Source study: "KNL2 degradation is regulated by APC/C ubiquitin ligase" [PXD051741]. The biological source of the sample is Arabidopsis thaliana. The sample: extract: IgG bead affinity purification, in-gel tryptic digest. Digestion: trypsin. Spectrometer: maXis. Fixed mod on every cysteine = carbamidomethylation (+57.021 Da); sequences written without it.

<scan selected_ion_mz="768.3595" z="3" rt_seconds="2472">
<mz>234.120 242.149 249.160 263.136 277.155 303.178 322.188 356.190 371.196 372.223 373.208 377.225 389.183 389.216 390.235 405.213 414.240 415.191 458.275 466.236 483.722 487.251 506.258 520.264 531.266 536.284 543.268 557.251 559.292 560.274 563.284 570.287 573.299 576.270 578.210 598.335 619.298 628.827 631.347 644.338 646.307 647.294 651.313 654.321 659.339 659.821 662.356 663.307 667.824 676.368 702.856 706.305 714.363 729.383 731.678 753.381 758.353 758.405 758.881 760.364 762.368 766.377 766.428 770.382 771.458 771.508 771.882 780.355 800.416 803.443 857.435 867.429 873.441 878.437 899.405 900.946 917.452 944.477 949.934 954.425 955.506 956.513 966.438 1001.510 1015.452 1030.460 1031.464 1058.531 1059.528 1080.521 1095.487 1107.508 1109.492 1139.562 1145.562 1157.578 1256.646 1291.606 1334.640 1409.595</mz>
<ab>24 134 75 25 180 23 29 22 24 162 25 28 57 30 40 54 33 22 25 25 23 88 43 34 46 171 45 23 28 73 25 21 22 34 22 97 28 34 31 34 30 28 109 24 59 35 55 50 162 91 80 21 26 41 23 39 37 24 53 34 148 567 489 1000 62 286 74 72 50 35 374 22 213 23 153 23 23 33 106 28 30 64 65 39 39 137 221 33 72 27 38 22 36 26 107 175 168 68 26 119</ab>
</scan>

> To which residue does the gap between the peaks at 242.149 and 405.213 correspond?
They sit 163.064 apart, and that matches tyrosine (Y) (residue mass 163.063).

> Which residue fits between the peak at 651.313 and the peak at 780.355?
That is a gap of 129.042, so it matches glutamate (E) (residue mass 129.043).

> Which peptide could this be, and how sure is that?
IQYTPYKPSDGSWEDPTYR
How sure: secure, 99%

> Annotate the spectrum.
242.15  b2
377.23  a3
389.22  internal PYK
405.21  b3
483.72  y7++
506.26  b4
531.27  b9-NH3++
536.28  y4
651.31  y5
762.37  b13++
766.38  b6
780.36  y6
899.41  y15++
949.93  y16++
966.44  y7
1031.46  y17++
1095.49  y18++
1409.60  y12

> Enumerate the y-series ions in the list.
y4, y5, y6, y7, y12, y15, y16, y17 and y18.

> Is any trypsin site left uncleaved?
There are none.

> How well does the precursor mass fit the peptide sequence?
The calculated m/z is 768.3587, so the error is +1.1 ppm.